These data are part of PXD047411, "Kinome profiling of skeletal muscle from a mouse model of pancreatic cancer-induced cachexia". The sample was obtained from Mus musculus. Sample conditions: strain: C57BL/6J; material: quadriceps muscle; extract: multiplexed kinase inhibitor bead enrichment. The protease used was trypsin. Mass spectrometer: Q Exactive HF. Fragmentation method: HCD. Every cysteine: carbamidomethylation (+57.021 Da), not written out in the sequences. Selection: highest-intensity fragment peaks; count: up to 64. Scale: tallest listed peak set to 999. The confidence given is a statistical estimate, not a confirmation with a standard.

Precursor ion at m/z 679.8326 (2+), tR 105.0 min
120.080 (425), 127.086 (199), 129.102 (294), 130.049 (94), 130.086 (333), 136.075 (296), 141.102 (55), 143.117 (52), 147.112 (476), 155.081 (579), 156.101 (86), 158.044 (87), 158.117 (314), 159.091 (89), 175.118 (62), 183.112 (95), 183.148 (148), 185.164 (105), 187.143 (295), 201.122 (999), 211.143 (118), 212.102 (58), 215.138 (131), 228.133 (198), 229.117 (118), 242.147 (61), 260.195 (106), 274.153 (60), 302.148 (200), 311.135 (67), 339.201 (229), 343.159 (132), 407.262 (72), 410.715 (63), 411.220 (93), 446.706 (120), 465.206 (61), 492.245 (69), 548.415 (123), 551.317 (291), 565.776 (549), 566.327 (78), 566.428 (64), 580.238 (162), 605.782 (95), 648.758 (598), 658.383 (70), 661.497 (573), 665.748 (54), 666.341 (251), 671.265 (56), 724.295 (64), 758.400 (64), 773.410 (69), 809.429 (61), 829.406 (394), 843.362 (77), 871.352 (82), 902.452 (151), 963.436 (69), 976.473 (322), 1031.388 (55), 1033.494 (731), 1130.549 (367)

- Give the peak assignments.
  * 147.112 = y1 +K
* 260.195 = y2 +L
* 407.262 = y3 +F
* 551.317 = y5 +SG
* 666.341 = y6 +D
* 829.406 = y7 +Y
* 976.473 = y8 +F
* 1033.494 = y9 +G
* 1130.549 = y10 +P
* 565.776 = y10++
* 229.117 = b2 +DI
* 129.102 = y1-H2O
* 130.086 = y1-NH3
* 201.122 = a2
* 127.086 = int PG-CO
* 155.081 = int PG
* 183.148 = int IP-CO
* 211.143 = int IP
* 302.148 = int PGF
* 311.135 = int FY
* 580.238 = int PGFYD
* 120.080 = imm(F)
* 136.075 = imm(Y)

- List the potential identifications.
  DIPGFYDSGFLK (99%)

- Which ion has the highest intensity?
  What appears at m/z 201.122 is a2, namely the first 2 residues (DI), charge 1+, minus CO.